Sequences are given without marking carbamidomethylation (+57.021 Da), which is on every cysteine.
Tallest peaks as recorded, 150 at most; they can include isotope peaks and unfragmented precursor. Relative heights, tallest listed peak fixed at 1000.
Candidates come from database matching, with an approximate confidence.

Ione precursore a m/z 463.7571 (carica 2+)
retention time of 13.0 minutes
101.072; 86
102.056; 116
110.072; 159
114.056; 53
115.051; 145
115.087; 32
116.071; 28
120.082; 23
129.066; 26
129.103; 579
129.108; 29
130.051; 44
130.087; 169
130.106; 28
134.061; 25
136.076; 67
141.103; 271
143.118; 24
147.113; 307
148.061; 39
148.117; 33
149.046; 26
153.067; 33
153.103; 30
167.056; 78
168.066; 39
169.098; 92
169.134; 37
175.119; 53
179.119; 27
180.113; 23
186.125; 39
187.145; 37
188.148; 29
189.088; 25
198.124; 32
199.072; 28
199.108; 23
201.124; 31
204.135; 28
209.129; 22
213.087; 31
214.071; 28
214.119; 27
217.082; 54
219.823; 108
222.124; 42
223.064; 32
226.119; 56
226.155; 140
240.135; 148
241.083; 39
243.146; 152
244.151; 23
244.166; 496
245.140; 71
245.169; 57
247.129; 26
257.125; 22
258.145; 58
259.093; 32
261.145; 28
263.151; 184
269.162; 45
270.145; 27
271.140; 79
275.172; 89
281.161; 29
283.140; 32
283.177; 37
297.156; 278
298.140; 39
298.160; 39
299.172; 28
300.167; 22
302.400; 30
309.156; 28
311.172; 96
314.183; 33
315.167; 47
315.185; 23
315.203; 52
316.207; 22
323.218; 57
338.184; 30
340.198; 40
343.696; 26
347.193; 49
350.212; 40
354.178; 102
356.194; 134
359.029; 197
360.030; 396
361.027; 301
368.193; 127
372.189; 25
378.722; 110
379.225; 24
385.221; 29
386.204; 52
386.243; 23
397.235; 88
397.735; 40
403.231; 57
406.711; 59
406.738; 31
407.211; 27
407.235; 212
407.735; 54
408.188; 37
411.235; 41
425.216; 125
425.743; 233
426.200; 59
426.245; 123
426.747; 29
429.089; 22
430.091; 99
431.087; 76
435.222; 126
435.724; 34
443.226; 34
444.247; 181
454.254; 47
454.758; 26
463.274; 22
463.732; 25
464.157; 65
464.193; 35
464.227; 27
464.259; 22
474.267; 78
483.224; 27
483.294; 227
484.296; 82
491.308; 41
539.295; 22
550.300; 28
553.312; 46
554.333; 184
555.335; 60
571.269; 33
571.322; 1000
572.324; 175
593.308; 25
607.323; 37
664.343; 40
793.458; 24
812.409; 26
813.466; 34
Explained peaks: y6 571.322 | y1-18 129.103 | y1 147.113 | PAQ internal 297.156 | y7^2 407.235 | y6 13C 572.324 | y1-17 130.087 | b2 356.194 | PAQGA internal 425.216 | PAQG internal 354.178 | y3 275.172 | immonium Q 101.072 | y5 474.267 | y3-17 258.145 | y4 403.231 | y7^2 13C 407.735 | b1 114.056 | y4-17 386.204 | K[+114.0429]PA internal 411.235 | PAQ internal 13C 298.160 | y7 813.466 | y1 13C 148.117 | y2-17 201.124 | b2-18 338.184 | y4-18 385.221 | K[+114.0429]PAQ internal 539.295 | AQG internal 257.125
Ranked matches:
* [+42.0106]-AK[+114.0429]PAQGAK	99%
Calculated monoisotopic mass: 925.4981 Da
Error: +1.6 ppm
Explained intensity: 33%
Cleavages seen: 6 of 7
Source protein: Annexin A6 (ANXA6, P08133)
Organism: Homo sapiens

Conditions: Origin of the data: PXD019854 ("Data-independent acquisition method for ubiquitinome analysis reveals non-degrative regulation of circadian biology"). The sample was sourced from Homo sapiens. Experimental condition: strain: U2OS; material: cells; treatment: MG132 (proteasome inhibitor); dose: 10 µM; time: 4 h; medium: DMEM with 10% fetal bovine serum; extract: diGly (K-ε-GG) antibody enrichment; fraction: pool P2. Protein digestion was performed with trypsin. Instrument = Q Exactive; fragmentation = HCD.